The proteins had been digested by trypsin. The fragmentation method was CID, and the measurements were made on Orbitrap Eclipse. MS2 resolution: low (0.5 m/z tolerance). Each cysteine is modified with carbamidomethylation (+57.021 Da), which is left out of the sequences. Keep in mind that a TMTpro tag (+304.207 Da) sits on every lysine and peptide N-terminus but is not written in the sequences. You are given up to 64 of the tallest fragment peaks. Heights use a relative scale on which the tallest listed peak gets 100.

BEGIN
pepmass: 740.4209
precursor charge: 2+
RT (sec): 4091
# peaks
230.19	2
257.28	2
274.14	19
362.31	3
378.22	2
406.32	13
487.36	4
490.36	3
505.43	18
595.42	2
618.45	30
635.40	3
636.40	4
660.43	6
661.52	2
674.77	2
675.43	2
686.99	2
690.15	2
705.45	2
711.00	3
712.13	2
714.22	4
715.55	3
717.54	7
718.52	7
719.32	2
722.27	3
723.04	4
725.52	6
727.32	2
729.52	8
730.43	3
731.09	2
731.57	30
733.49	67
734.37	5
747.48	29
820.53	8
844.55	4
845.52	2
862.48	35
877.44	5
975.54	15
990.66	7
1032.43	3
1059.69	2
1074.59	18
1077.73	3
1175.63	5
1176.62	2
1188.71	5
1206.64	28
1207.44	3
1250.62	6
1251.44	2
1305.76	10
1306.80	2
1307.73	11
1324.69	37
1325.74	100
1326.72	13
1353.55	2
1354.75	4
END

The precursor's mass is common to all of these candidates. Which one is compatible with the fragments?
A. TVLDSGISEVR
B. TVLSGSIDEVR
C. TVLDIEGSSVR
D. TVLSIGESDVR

A, which is TVLDSGISEVR. Matched b and y ions per candidate: 17 for A, 12 for B, 12 for C and 10 for D.

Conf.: 99%
Ion assignments:
274.14: y2
406.32: b1
487.36: b2-H2O
490.36: y4
505.43: b2
618.45: b3
660.43: y6
661.52: y6 isotope
705.45: a4
715.55: b4-H2O
729.52: y7-H2O
731.57: precursor-H2O²⁺
733.49: b4
734.37: b4 isotope
747.48: y7
820.53: b5
844.55: y8-H2O
862.48: y8
877.44: b6
975.54: y9
990.66: b7
1059.69: b8-H2O
1074.59: y10
1077.73: b8
1188.71: b9-H2O
1206.64: b9
1305.76: b10
1306.80: b10 isotope